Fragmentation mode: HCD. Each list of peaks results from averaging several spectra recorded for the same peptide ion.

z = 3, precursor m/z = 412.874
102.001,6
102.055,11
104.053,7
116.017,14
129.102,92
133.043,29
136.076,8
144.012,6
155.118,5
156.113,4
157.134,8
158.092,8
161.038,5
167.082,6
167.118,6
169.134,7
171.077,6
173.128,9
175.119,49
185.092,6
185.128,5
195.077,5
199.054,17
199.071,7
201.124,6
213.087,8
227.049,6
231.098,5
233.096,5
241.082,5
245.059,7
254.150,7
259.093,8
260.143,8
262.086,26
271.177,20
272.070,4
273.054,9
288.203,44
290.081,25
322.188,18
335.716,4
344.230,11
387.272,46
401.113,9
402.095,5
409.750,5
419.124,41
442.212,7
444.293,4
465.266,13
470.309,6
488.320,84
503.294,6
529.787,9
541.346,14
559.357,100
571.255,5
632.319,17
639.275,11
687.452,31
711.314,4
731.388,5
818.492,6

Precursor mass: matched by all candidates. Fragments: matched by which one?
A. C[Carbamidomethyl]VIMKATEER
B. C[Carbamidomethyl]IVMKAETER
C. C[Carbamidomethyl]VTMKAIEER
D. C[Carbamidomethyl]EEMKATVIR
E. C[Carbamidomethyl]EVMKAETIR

Best fit: D
Totals of matched b and y ions: 2 for A, 2 for B, 1 for C, 11 for D and 3 for E.

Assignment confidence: confident, 99%
Assignments:
102.055 → immonium E
104.053 → immonium M
133.043 → a1
158.092 → y1-NH3
173.128 → int TV-CO
175.119 → y1
201.124 → int TV
231.098 → int EE-CO
241.082 → int EE-H2O
259.093 → int EE
260.143 → int MK
262.086 → a2
271.177 → y2-NH3
272.070 → b2-H2O
288.203 → y2
290.081 → b2
335.716 → y6-NH3^2
344.230 → y6^2
387.272 → y3
401.113 → b3-H2O
409.750 → y7^2
419.124 → b3
465.266 → y8-H2O^2
470.309 → y4-H2O
488.320 → y4
529.787 → y9-H2O^2
541.346 → y5-H2O
559.357 → y5
687.452 → y6
818.492 → y7